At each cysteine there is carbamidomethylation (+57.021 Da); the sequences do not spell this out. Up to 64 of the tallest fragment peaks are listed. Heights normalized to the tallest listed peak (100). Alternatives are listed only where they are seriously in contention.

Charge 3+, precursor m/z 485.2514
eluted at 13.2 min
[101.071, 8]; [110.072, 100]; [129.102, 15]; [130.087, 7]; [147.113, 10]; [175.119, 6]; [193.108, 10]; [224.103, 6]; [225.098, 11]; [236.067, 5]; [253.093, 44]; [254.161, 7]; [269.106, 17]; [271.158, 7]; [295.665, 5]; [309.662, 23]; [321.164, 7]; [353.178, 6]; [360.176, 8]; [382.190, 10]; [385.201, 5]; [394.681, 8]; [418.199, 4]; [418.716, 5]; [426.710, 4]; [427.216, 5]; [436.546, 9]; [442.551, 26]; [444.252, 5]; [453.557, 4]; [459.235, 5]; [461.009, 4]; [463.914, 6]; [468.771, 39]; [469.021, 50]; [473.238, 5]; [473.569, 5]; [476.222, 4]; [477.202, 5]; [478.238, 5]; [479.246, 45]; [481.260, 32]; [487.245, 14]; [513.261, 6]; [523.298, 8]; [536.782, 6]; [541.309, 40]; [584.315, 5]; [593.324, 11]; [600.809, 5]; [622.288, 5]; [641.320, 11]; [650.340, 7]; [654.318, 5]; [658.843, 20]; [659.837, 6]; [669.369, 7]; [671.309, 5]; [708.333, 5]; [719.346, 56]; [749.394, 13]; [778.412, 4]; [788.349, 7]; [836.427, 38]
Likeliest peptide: HMLVHSGERPYK
Probability: 99%
Chemical formula: C64H100N20O17S | Calculated mass: 1452.7296 Da | Mass error: +1.9 ppm | Share of listed intensity explained: 46% | Protein's organism: Homo sapiens | Order taken from the database: G7-Y11
Peak assignments: 110.07: imm H | 129.10: y1-H2O | 130.09: y1-NH3 | 147.11: y1 | 225.10: int. HS | 254.16: int. RP | 269.11: b2 | 309.66: b5 2+ | 353.18: b6 2+ | 382.19: b3 | 418.72: y7 2+ | 478.24: y8-H2O 2+ | 479.25: precursor-H2O 3+ | 481.26: b4 | 487.25: y8 2+ | 536.78: y9 2+ | 584.32: y10-H2O 2+ | 593.32: y10 2+ | 654.32: b11 2+ | 658.84: y11 2+ | 749.39: y6 | 836.43: y7

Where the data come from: Taxon: Homo sapiens. Digestion: trypsin. The fragments were produced by HCD.